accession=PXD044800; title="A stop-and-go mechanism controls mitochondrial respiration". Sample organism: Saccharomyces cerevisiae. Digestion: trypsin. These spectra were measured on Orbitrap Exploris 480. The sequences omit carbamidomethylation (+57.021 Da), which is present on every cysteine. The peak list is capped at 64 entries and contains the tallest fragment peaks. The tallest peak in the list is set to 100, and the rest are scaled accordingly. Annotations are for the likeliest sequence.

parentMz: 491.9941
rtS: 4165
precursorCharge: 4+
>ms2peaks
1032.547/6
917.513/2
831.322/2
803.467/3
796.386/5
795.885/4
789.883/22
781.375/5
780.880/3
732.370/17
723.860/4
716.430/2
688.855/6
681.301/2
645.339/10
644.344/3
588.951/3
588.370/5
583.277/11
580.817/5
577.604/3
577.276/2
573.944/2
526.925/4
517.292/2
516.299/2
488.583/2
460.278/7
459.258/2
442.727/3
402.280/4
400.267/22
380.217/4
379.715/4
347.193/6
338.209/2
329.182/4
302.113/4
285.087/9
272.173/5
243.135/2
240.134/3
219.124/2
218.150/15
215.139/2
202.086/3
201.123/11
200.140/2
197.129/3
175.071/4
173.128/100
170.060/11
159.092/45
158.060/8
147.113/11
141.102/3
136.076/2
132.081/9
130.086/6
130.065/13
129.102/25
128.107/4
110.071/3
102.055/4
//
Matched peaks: 147.113 y1 +K | 218.150 y2 +A | 347.193 y3 +E | 460.278 y4 +I | 588.370 y5 +K | 716.430 y6 +Q | 803.467 y7 +S | 917.513 y8 +N | 459.258 y8(2+) | 580.817 y10(2+) +KD | 645.339 y11(2+) +E | 688.855 y12(2+) +S | 732.370 y13(2+) +S | 488.583 y13(3+) | 789.883 y14(2+) +D | 526.925 y14(3+) | 588.951 y15(3+) +W | 201.123 b2 +SL | 583.277 b15(3+) | 129.102 y1-H2O | 130.086 y1-NH3 | 200.140 y2-H2O | 329.182 y3-H2O | 723.860 y13-NH3(2+) | 780.880 y14-H2O(2+) | 781.375 y14-NH3(2+) | 173.128 a2 | 175.071 int(SS) | 215.139 int(IE-CO) | 243.135 int(IE) | 302.113 int(WD) | 102.055 imm E | 159.092 imm W
Sequence: SLWDSSEKDNSQKIEAK
Probability: 0.99
PTMs: none | Chemical formula: C83H133N23O32 | Explained intensity: 70% | Bond coverage: 14 of 16 | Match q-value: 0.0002 | Protein match: Succinate dehydrogenase [ubiquinone] cytochrome b small subunit, mitochondrial (SDH4, P37298) | Location: 164-180 | Protein's organism: Saccharomyces cerevisiae | Precursor neutral mass: 1963.947 Da